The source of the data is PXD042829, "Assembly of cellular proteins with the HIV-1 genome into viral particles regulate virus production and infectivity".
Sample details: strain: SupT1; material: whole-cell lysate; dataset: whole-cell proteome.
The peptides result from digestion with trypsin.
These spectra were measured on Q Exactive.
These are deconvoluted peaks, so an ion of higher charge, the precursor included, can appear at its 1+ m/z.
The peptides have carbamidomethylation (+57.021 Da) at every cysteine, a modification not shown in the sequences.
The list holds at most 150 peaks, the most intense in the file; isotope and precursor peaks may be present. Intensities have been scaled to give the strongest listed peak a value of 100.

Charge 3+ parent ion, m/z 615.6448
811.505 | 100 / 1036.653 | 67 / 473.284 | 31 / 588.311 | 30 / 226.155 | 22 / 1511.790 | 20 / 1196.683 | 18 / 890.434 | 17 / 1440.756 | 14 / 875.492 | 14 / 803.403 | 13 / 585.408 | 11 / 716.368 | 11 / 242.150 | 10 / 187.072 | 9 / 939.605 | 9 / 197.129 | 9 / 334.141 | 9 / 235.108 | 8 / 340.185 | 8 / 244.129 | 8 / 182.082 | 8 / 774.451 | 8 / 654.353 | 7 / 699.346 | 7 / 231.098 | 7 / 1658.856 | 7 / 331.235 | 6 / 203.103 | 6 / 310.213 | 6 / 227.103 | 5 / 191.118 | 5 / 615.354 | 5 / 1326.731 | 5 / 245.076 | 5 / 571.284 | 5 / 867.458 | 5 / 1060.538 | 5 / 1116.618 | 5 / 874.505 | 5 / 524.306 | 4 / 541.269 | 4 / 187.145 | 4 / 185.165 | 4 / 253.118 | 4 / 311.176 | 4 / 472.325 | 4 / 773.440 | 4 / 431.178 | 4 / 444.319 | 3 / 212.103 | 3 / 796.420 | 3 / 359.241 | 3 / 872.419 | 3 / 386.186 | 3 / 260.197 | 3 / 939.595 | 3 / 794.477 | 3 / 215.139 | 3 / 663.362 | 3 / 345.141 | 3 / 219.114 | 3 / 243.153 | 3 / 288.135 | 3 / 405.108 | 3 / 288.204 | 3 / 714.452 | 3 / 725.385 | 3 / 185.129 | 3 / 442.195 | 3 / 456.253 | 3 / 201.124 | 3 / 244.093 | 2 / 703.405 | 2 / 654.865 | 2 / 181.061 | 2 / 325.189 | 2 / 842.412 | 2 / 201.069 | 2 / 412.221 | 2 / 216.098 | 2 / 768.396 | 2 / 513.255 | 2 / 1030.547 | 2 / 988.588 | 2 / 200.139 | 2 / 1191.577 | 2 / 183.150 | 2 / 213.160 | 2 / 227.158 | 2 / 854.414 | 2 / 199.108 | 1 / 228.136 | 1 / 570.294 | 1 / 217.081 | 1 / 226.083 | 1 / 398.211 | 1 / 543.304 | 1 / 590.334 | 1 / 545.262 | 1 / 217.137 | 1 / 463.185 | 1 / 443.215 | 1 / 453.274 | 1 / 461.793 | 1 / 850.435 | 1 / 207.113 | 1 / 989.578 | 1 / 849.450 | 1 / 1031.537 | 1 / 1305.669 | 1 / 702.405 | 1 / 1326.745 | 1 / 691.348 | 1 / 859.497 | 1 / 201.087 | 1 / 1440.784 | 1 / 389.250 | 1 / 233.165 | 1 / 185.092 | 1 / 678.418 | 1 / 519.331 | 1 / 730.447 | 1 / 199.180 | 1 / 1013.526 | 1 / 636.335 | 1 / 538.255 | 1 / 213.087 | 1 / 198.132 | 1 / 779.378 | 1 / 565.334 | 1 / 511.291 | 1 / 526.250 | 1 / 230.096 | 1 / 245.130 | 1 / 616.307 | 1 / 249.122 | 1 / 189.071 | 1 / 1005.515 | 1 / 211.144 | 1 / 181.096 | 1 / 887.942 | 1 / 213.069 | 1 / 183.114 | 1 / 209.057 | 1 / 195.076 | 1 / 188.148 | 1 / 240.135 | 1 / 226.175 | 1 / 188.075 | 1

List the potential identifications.
ADFADECPKPELLAIR - 99%

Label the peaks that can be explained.
288.204 -> y2, 359.241 -> y3, 472.325 -> y4, 585.408 -> y5, 714.452 -> y6, 811.505 -> y7, 939.595 -> y8, 1036.653 -> y9, 1196.683 -> y10, 663.362 -> y11 2+, 1440.756 -> y12, 1511.790 -> y13, 1658.856 -> y14, 187.072 -> b2, 334.141 -> b3, 794.477 -> y7-NH3, 461.793 -> y8-NH3 2+, 590.334 -> y10-NH3 2+, 185.129 -> internal LA, 191.118 -> internal FA-CO, 199.108 -> internal PE-CO, 217.081 -> internal DE-CO, 219.114 -> internal FA, 226.155 -> internal PK, 227.103 -> internal PE, 245.076 -> internal DE, 340.185 -> internal PEL, 386.186 -> internal CPK, 405.108 -> internal DEC, 453.274 -> internal PELL, 463.185 -> internal FADE, 524.306 -> internal PELLA, 565.334 -> internal PKPEL, 678.418 -> internal PKPELL, 188.075 -> b2 M+1, 227.158 -> internal PK M+1

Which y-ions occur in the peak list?
y2, y3, y4, y5, y6, y7, y8, y9, y10, y11, y12, y13 and y14.

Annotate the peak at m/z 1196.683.
The m/z 1196.683 peak is y10, meaning the last 10 residues (CPKPELLAIR), charge 1+.